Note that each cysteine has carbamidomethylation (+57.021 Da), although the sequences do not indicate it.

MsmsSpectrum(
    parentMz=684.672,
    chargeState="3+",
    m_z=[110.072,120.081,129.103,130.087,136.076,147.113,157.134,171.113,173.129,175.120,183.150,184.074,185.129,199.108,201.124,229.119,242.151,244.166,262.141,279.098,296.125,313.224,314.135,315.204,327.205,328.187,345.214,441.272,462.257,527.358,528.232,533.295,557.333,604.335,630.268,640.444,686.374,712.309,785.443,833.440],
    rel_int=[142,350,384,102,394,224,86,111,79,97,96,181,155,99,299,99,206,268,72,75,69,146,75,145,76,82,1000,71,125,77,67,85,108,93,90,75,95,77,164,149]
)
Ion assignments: y1-H2O (129.103), y1-NH3 (130.087), immonium Y (136.076), y1 (147.113), y2 (262.141), y4 (462.257), y5 (533.295), y6 (604.335), b6 (630.268), b7-NH3 (712.309), y8 (833.440)
Potential peptides:
- NANCAVVVYDITQAASLDK, 0.90
Molecular formula: C87H142N24O31S; Bond coverage: 7 of 18; From protein: RAB GTPase Ypt5 (NCU00895, Q7SFD7); Protein positions: 92-110; Organism: Neurospora crassa; Neutral mass: 2050.994 Da

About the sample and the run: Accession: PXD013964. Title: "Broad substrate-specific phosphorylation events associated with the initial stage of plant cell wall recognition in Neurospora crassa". This one is from Neurospora crassa. Sample details: strain: FGSC 2489; genotype: wild type; medium: Vogel's salts, pre-grown on 2% sucrose; treatment: D-xylose; dose: 2 mM; time: 2 minute. The proteins were cleaved with trypsin. Tandem mass spectra were obtained on Q Exactive.